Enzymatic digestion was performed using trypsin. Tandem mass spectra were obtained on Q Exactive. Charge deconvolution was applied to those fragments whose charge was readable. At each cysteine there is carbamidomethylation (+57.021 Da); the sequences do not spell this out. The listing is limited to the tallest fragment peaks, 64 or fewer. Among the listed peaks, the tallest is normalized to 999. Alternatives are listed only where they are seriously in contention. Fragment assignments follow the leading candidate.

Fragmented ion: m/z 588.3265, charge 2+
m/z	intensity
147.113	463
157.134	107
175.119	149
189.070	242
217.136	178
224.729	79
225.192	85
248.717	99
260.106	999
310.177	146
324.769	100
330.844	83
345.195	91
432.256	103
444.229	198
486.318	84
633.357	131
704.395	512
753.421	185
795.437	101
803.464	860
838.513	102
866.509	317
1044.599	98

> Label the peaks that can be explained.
{"y1 +K": 147.11, "y6": 633.36, "y7 +A": 704.40, "y8 +V": 803.46, "y11 +GAI": 1044.60, "b2 +MG": 189.07, "b3 +A": 260.11}

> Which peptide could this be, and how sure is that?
{"MGAIVASLQGTK": 0.99}

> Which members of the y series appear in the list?
y1, y6, y7, y8 and y11.

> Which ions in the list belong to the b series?
b2 and b3.